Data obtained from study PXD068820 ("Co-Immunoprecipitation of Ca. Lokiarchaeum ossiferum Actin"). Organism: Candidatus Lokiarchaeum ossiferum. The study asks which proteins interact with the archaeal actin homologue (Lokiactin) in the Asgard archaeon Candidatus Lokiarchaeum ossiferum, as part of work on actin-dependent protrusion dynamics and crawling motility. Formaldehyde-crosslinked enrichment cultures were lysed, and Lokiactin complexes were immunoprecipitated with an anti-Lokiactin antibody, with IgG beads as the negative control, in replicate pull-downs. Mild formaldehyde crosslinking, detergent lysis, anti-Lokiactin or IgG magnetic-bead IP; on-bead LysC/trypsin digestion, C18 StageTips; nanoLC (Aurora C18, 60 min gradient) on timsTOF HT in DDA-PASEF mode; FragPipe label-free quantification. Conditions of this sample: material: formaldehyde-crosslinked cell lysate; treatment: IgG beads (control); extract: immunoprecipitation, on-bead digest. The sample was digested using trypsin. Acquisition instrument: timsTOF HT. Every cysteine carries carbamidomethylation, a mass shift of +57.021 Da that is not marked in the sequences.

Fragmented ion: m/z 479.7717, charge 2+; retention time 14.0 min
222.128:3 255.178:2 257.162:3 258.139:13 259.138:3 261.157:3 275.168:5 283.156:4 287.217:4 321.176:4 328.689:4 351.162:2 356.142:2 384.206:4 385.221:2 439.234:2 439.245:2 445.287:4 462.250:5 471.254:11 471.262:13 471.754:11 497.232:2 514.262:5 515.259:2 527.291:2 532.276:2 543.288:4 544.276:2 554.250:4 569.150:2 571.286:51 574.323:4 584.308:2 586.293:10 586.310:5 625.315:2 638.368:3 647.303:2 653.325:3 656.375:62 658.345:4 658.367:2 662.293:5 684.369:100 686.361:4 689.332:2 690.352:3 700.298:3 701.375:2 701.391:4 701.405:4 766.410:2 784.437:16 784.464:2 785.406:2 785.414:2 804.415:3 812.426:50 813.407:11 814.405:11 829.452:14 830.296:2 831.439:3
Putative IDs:
- LRDEGIQK	strong, 90%
Modified residues: none
Theoretical neutral mass: 957.5243 Da
Precursor mass error: +4.7 ppm
Backbone bonds with an ion: 5 of 7
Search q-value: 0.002
Taxon: Candidatus Lokiarchaeum
Order not fixed by the main ion series: L1-D3
Annotated peaks: 684.369 [b6] | 656.375 [a6] | 571.286 [b5] | 812.426 [b7] | 784.437 [a7] | 471.754 [precursor-NH3++ M+1] | 471.254 [precursor-NH3++] | 275.168 [y2] | 514.262 [b4] | 554.250 [b5-NH3] | 543.288 [a5] | 574.323 [y5] | 257.162 [y2-H2O] | 497.232 [b4-NH3] | 385.221 [b3]